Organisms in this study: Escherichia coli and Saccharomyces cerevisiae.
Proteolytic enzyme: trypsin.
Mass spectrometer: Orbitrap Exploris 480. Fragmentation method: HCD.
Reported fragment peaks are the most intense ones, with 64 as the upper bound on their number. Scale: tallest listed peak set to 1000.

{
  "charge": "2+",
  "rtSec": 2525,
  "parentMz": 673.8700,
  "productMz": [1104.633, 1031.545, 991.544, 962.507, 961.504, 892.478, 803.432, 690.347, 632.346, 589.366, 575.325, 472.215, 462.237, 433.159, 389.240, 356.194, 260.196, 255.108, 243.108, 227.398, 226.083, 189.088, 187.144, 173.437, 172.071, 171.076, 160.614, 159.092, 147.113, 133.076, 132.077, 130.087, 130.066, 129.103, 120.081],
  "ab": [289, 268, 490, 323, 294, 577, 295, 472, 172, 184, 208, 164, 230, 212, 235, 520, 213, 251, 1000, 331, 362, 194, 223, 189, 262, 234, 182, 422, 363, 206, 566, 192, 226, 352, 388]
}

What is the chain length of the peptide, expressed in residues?
It has 12 residues.

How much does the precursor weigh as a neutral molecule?
M = (m/z − 1.00728) × 2 = 1345.725 Da.

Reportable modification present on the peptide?
No, nothing to report.

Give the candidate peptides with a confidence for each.
NQLVTMASIIEK
How sure: near certain
Other candidates: none found

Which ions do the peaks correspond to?
  129.103 y1-H2O+
  130.087 y1-NH3+
  147.113 y1+
  226.083 b2-NH3+
  243.108 b2+
  356.194 b3+
  389.240 y3+
  892.478 y8+
  991.544 y9+
  1104.633 y10+

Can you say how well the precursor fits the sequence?
A theoretical m/z of 673.8710 puts the error at -1.6 ppm.

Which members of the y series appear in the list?
y1, y3, y8, y9 and y10.